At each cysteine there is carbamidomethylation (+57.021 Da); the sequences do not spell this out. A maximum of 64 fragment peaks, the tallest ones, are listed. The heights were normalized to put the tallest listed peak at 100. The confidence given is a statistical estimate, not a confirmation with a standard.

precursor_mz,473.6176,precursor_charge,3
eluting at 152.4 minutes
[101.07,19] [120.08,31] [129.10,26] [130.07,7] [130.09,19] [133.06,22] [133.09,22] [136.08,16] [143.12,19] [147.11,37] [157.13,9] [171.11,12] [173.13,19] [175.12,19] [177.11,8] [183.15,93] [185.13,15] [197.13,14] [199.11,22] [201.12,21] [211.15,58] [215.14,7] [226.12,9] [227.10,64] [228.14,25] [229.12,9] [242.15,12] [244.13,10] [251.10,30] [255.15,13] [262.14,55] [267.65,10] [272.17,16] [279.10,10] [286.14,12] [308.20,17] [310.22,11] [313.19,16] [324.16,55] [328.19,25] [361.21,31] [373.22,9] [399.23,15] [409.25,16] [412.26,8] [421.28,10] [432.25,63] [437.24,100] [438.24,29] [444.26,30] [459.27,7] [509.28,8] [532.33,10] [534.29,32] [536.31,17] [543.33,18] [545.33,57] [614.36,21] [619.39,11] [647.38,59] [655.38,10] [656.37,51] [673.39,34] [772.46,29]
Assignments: 101.07 -> imm(Q), 129.10 -> y1-H2O, 130.09 -> y1-NH3, 143.12 -> AV-CO internal, 147.11 -> y1, 157.13 -> LA-CO internal, 171.11 -> AV internal, 183.15 -> a2, 185.13 -> LA internal, 199.11 -> PE-CO internal, 211.15 -> b2, 227.10 -> PE internal, 228.14 -> VQ internal, 242.15 -> QL internal, 244.13 -> y2-H2O, 262.14 -> y2, 286.14 -> AVD internal, 308.20 -> b3, 310.22 -> PLV internal, 313.19 -> QLA internal, 324.16 -> PEP internal, 328.19 -> y6-H2O++, 361.21 -> y3, 399.23 -> LAVD internal, 409.25 -> a4, 412.26 -> VQLA internal, 432.25 -> y4, 437.24 -> b4, 534.29 -> b5, 536.31 -> PEPLV internal, 545.33 -> y5, 619.39 -> a6, 647.38 -> b6, 655.38 -> y6-H2O, 656.37 -> y6-NH3, 673.39 -> y6, 772.46 -> y7
Possible peptides:
- PIPEPLVQLAVDK (99%)
Formula: C66H111N15O19
Calculated mass: 1417.8181 Da
Precursor error: +9.1 ppm
Bonds covered: 11 of 12
Observed mass: 1417.831 Da
Order taken from the database: P1-I2

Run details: Taxon: Homo sapiens. Conditions of this sample: method: Q Exactive, LC-MS/MS. Proteolysis: trypsin. Acquired with HCD fragmentation.